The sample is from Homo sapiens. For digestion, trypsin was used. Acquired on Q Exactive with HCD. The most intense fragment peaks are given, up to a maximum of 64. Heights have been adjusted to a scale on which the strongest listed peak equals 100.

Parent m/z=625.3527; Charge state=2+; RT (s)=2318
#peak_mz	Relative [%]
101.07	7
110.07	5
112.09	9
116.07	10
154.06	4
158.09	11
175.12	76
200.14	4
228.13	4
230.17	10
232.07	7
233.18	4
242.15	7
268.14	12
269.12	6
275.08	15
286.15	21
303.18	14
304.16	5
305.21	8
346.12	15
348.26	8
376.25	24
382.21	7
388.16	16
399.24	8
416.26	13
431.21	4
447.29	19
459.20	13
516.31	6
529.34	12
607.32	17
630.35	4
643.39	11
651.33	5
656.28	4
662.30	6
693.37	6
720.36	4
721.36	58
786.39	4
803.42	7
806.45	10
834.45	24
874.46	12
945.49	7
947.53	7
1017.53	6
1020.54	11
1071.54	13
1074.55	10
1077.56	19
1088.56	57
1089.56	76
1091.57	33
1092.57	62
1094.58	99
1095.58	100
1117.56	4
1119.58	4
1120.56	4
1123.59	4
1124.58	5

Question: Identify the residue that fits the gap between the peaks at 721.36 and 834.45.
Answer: Gap of 113.09 observed, consistent with residue mass 113.08 for leucine or isoleucine (L/I).

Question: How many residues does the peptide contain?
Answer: Number of residues: 8.

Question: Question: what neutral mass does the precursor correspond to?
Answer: Evaluating 2 × (m/z − 1.00728) gives 1248.691 Da.

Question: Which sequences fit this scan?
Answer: (tmtpro)-AAC(cam)NLLQR, 99%

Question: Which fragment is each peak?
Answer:
- y1, 175.12
- b4, 721.36
- b1, 376.25
- b5, 834.45
- y2-NH3, 286.15
- b2, 447.29
- b3, 607.32
- C(cam)NL internal, 388.16
- AC(cam)N internal, 346.12
- y2, 303.18
- y3, 416.26
- AC(cam)NL internal, 459.20
- y7, 874.46
- y4, 529.34
- y1-NH3, 158.09
- y5, 643.39
- a5, 806.45
- immonium R-NH3, 112.09
- a1, 348.26
- whole tag, 305.21
- y3-NH3, 399.24
- immonium Q, 101.07
- b6, 947.53
- y6, 803.42
- a4, 693.37
- y6-NH3, 786.39

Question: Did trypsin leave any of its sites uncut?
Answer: No missed cleavages.

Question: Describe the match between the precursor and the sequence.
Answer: Theory gives m/z 625.3539; the error is then -2.0 ppm.

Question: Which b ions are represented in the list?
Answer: b1, b2, b3, b4, b5 and b6.

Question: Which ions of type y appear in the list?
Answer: y1, y2, y3, y4, y5, y6 and y7.